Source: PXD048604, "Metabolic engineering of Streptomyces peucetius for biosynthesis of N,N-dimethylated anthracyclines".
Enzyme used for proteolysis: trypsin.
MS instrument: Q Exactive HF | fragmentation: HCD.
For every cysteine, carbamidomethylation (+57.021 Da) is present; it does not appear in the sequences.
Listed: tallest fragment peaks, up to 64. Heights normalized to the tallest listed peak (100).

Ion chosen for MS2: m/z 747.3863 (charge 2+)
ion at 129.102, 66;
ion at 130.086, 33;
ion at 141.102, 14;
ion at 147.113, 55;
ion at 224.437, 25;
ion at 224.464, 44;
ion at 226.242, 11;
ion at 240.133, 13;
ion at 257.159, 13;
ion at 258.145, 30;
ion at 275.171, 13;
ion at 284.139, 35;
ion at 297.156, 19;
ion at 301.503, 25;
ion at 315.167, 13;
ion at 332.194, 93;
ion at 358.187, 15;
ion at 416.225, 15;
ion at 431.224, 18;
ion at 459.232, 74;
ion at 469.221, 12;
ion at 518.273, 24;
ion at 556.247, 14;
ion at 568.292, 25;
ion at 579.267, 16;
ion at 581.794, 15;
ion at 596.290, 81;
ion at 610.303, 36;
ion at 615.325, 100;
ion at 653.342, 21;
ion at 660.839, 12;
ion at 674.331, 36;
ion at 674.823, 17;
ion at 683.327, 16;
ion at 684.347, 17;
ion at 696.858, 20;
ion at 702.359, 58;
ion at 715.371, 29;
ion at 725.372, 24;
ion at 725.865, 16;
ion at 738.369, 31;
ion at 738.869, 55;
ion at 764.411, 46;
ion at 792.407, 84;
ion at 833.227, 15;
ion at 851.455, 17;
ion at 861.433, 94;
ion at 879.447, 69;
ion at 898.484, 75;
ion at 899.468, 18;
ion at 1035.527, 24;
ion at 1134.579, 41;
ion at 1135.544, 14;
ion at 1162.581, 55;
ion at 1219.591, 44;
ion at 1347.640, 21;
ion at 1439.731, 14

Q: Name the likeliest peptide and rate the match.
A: TSGGRHPVSPWGQK (confident)

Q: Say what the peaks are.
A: y_1-H2O at 129.10 | y_1-NH3 at 130.09 | y_1 at 147.11 | y_2-H2O at 257.16 | y_2-NH3 at 258.15 | y_2 at 275.17 | int(PW) at 284.14 | y_3-NH3 at 315.17 | y_3 at 332.19 | b_9-H2O 2+ at 431.22 | b_5 at 459.23 | int(PWGQ) at 469.22 | y_4 at 518.27 | a_6 at 568.29 | b_6-NH3 at 579.27 | b_11 2+ at 581.79 | b_6 at 596.29 | b_12 2+ at 610.30 | y_5 at 615.33 | y_12 2+ at 653.34 | b_13 2+ at 674.33 | y_6-H2O at 684.35 | y_13 2+ at 696.86 | y_6 at 702.36 | prec-H2O 2+ at 738.37 | prec-NH3 2+ at 738.87 | b_8 at 792.41 | a_9 at 851.46 | b_9-H2O at 861.43 | b_9 at 879.45 | y_8 at 898.48 | y_9 at 1035.53 | a_11 at 1134.58 | b_11 at 1162.58 | b_12 at 1219.59 | b_13 at 1347.64